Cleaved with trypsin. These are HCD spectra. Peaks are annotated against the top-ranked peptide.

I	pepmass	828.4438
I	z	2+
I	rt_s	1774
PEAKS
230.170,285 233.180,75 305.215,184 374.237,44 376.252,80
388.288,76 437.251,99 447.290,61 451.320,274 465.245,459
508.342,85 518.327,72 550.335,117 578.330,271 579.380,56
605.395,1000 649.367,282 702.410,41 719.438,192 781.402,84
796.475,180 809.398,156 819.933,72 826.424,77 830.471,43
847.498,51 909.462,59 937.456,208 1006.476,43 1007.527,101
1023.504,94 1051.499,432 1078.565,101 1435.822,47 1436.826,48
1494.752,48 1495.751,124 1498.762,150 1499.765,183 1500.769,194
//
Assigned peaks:
305.215 intact tag
437.251 a1
451.320 y1
465.245 b1
508.342 y2
550.335 a2
578.330 b2
605.395 y3
649.367 b3
702.410 y4-NH3
719.438 y4
781.402 a4
809.398 b4
819.933 precursor-NH3++
830.471 y5-NH3
847.498 y5
909.462 a5
937.456 b5
1007.527 y6
1023.504 a6
1051.499 b6
1078.565 y7
Candidate sequences: {"[+304.2071]-C[+57.0215]IAC[+57.0215]QNPGK[+304.2071]": "99%"}
Mods: a TMTpro tag on the N-terminus, carbamidomethylation on C1, carbamidomethylation on C4 and a TMTpro tag on K9
Elemental formula: C57[13C]14H120N16[15N]4O20S2
Calculated monoisotopic mass: 1654.8780 Da
Error: -3.0 ppm
Intensity explained: 71%
Bond coverage: 8 of 8
From protein: E3 SUMO-protein ligase RanBP2 (RANBP2, P49792)
Taxon: Homo sapiens
Neutral mass: 1654.873 Da